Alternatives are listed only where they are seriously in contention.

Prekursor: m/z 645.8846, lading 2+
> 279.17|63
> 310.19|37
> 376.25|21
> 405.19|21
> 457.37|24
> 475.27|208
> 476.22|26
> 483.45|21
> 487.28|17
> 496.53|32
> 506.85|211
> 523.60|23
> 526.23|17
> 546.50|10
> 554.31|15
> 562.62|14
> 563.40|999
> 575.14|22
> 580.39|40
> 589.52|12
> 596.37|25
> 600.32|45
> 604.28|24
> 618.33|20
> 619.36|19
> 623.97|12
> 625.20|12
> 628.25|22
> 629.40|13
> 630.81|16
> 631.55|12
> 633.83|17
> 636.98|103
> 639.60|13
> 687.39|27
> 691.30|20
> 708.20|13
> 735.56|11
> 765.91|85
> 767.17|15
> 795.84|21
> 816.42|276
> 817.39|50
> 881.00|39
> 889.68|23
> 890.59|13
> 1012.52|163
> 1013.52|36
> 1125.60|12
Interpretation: (tmt)-SAVLSEPVLF
Certainty: secure
Molecular formula: C58[13C]4H100N11[15N]O17
Precursor error: +8.7 ppm
Share of listed intensity explained: 35%
Backbone bonds with an ion: 5 of 9
Species: Homo sapiens
Residues whose order the peaks leave open: S1-L4, P7-V8
Peak annotations:
> 279.17|63 "y2"
> 310.19|37 "?"
> 376.25|21 "?"
> 405.19|21 "?"
> 457.37|24 "?"
> 475.27|208 "y4"
> 476.22|26 "y4 iso1"
> 483.45|21 "?"
> 487.28|17 "?"
> 496.53|32 "?"
> 506.85|211 "?"
> 523.60|23 "?"
> 526.23|17 "?"
> 546.50|10 "?"
> 554.31|15 "?"
> 562.62|14 "?"
> 563.40|999 "?"
> 575.14|22 "?"
> 580.39|40 "?"
> 589.52|12 "?"
> 596.37|25 "?"
> 600.32|45 "b4"
> 604.28|24 "y5"
> 618.33|20 "?"
> 619.36|19 "?"
> 623.97|12 "?"
> 625.20|12 "?"
> 628.25|22 "?"
> 629.40|13 "?"
> 630.81|16 "?"
> 631.55|12 "?"
> 633.83|17 "?"
> 636.98|103 "prec-H2O²⁺"
> 639.60|13 "?"
> 687.39|27 "b5"
> 691.30|20 "y6"
> 708.20|13 "?"
> 735.56|11 "?"
> 765.91|85 "?"
> 767.17|15 "?"
> 795.84|21 "?"
> 816.42|276 "b6"
> 817.39|50 "b6 iso1"
> 881.00|39 "?"
> 889.68|23 "?"
> 890.59|13 "?"
> 1012.52|163 "b8"
> 1013.52|36 "b8 iso1"
> 1125.60|12 "b9"

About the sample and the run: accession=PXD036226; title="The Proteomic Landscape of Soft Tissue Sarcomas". Derived from Homo sapiens. Sample details: material: formalin-fixed paraffin-embedded tumour tissue; clinical group: soft tissue sarcoma; mixed: 10 sarcoma patient samples plus pooled reference; fraction: high-pH fraction 05. enzyme=trypsin. Instrument used: Orbitrap Fusion Lumos. Fragmentation used: CID. Fragment tolerance: 0.5 m/z.